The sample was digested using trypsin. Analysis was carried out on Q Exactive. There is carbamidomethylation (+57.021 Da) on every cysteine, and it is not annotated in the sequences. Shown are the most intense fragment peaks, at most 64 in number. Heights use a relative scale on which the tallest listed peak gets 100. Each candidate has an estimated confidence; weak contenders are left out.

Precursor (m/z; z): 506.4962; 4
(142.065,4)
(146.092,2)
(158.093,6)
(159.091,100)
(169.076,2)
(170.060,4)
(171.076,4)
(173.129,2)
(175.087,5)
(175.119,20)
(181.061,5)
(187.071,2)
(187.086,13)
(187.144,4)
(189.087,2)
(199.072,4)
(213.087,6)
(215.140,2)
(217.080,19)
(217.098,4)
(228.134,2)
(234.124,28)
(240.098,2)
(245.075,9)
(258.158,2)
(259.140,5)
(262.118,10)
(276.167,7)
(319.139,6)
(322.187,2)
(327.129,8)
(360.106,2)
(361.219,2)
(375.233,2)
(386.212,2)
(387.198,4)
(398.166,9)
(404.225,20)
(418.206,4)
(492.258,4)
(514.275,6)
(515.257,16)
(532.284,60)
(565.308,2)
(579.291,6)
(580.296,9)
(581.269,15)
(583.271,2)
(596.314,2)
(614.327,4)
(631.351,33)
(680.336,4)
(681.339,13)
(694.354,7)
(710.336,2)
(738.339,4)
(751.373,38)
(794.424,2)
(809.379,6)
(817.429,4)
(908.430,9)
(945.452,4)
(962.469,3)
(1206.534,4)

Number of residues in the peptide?
The peptide has 17 residues.

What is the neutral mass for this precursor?
2021.956 Da [(m/z − 1.00728) × 4].

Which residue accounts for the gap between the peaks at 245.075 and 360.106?
The step is 115.031; aspartate (D) has residue mass 115.027 and matches it.

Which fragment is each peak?
175.119 = y1, 276.167 = y2, 404.225 = y3, 532.284 = y4, 631.351 = y5, 817.429 = y6, 245.075 = b2, 360.106 = b3, 738.339 = b6, 809.379 = b7, 1206.534 = b11, 583.271 = b15^3, 158.093 = y1-NH3, 258.158 = y2-H2O, 259.140 = y2-NH3, 386.212 = y3-H2O, 387.198 = y3-NH3, 514.275 = y4-H2O, 515.257 = y4-NH3, 614.327 = y5-NH3, 217.080 = a2, 213.087 = internal PD, 228.134 = internal VQ, 322.187 = internal LHA, 327.129 = internal PDN, 398.166 = internal APDN, 159.091 = Imm-W

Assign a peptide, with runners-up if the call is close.
DEDKLHAPDNAWVQQTR
Match confidence: very high, 99%
Also possible: none
Likely also present: NFGLYNER [z=2] - 262.118 = b2, 319.139 = b3, 418.206 = y3, 581.269 = y4, 694.354 = y5, 751.373 = y6